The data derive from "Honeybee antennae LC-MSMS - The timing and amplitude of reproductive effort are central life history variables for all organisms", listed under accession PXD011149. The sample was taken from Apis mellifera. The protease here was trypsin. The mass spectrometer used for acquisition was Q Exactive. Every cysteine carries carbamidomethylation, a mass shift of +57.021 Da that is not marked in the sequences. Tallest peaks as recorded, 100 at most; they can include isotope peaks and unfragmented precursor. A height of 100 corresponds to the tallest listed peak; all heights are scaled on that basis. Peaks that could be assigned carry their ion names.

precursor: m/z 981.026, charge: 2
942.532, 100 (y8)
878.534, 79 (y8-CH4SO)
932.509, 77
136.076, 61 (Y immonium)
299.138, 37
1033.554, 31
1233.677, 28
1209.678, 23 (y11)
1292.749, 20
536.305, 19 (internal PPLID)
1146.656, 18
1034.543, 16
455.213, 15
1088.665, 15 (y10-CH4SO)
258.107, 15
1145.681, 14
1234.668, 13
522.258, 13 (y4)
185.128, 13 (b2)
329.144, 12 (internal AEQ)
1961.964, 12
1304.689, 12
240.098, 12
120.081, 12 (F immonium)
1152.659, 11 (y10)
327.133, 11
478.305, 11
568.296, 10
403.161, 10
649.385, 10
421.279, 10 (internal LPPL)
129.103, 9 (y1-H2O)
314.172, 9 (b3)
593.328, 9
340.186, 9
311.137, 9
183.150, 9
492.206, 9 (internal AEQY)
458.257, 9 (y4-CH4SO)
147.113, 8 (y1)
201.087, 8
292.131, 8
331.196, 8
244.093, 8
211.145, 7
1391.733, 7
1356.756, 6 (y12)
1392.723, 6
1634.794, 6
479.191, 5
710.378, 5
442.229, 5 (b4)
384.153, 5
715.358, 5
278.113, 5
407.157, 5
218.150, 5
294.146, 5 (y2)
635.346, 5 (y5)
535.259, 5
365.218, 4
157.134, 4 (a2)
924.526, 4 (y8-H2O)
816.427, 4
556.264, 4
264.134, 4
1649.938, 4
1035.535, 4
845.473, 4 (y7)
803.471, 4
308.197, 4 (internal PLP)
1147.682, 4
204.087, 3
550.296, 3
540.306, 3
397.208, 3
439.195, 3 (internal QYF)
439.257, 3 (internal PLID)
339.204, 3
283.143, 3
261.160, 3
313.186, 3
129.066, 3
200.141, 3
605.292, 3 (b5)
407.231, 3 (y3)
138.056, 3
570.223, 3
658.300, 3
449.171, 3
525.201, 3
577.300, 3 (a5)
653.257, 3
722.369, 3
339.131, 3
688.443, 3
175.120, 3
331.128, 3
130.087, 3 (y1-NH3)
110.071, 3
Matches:
  LAEQYFGPLPPLIDIM(ox)K (confidence 0.99)
Modified residues: oxidation on M16 | Molecular formula: C93H145N19O25S | Calculated monoisotopic mass: 1960.0380 Da | Matched intensity: 44% | From protein: UDP-glucuronosyltransferase 1-3 (LOC413043, A0A7M7MKM0) | Location: 228-244 | Residues the ladder does not order: L1-A2, P8-L9, P11-L12
Likely also present: YYGGESASITPLEDLFAK, charge 2, m/z 980.98; its peaks: y2 218.15, b2 327.13, y3 365.22, b3 384.15, y4 478.31, y5 593.33, y6 722.37, y8 932.51, y9 1033.55, y11 1233.68, y13 1391.73